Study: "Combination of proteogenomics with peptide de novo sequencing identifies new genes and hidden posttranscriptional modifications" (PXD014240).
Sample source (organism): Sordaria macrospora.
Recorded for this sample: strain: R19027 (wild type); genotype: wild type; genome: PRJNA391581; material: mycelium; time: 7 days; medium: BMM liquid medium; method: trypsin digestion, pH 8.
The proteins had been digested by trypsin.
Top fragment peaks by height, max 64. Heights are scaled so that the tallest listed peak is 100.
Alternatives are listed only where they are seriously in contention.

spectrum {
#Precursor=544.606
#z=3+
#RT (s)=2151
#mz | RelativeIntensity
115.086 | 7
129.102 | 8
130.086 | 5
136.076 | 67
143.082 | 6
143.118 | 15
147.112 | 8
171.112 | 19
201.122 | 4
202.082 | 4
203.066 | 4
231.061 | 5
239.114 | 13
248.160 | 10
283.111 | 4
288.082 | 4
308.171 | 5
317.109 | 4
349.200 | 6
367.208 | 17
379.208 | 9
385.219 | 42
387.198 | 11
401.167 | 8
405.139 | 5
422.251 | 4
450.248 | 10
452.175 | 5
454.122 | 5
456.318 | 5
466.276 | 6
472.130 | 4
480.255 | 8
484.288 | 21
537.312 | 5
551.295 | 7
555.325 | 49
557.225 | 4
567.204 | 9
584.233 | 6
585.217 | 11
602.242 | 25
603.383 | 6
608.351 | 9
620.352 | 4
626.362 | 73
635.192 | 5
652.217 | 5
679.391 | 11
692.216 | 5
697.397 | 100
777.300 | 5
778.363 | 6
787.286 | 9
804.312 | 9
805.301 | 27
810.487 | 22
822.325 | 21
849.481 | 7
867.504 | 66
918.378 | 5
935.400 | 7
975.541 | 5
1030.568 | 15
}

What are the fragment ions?
y(7): 697.397
y(6): 626.362
Y immonium: 136.076
y(9): 867.504
y(5): 555.325
y(3): 385.219
b(8)-NH3: 805.301
b(6): 602.242
y(8): 810.487
b(8): 822.325
y(4): 484.288
b(2): 171.112
y(3)-H2O: 367.208
a(2): 143.118
y(10): 1030.568
HT internal: 239.114
y(7)-H2O: 679.391
b(6)-NH3: 585.217
y(2): 248.160
b(8)-H2O: 804.312
AAVH internal: 379.208
y(6)-H2O: 608.351
y(1)-H2O: 129.102
y(1): 147.112
b(4): 401.167
AA-CO internal: 115.086
b(9): 935.400
y(4)-H2O: 466.276
y(7)++: 349.200
b(6)-H2O: 584.233
AA internal: 143.082
y(1)-NH3: 130.086
AVH internal: 308.171
y(5)-H2O: 537.312
b(9)-NH3: 918.378
N[Deamidated]D internal: 231.061
GN[Deamidated]D internal: 288.082
DSN internal: 317.109
SN internal: 202.082
DS internal: 203.066

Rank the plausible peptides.
LGN[Deamidated]DSNYGLAAAVHTK
How sure: good
Other contenders: LGNDSN[Deamidated]YGLAAAVHTK (speculative)
The site of the modification is ambiguous.

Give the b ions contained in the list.
b2, b4, b6, b8 and b9.

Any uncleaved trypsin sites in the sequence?
No, none.